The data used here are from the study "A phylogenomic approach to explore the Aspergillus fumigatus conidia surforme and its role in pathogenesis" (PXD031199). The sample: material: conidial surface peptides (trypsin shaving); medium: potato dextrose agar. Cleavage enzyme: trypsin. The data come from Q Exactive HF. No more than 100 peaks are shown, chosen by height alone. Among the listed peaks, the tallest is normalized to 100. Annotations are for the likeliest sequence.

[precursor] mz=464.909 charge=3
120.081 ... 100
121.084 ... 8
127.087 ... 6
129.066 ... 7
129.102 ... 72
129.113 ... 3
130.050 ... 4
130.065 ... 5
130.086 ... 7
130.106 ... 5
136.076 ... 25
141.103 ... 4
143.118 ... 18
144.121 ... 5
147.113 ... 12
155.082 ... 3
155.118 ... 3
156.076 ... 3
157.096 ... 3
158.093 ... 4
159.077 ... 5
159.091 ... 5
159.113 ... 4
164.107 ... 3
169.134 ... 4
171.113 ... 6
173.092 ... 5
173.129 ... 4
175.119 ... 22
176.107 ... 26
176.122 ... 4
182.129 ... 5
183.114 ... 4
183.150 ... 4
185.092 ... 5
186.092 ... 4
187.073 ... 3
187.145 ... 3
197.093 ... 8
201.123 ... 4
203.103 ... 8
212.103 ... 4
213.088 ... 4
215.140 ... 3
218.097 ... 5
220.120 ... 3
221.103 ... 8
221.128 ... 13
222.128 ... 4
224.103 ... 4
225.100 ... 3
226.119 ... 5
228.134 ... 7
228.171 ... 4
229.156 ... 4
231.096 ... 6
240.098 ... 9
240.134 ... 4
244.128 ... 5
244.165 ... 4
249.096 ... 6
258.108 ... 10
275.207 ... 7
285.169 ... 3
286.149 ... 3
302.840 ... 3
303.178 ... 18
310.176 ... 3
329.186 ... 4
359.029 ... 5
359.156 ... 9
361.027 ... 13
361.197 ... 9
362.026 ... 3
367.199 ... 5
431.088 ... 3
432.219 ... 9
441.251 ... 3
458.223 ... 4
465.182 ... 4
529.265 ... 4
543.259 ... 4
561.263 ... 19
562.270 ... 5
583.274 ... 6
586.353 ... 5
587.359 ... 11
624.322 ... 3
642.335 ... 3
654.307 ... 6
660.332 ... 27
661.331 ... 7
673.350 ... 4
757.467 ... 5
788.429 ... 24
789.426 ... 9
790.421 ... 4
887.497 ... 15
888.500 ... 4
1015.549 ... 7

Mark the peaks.
175.119 → y1 +R
303.178 → y2 +Q
432.219 → y3 +E
561.263 → y4 +E
660.332 → y5 +V
788.429 → y6 +K
887.497 → y7 +V
1015.549 → y8 +Q
367.199 → b6^2+
158.093 → y1-NH3
285.169 → y2-H2O
286.149 → y2-NH3
543.259 → y4-H2O
221.128 → a2
359.156 → int TEQ
458.223 → int TEQV
120.081 → imm F
129.113 → imm R
121.084 → imm F 13C
176.122 → y1 13C
562.270 → y4 13C
661.331 → y5 13C
789.426 → y6 13C
888.500 → y7 13C

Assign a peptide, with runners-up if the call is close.
1. FTEQVKVEEQR, probability 0.99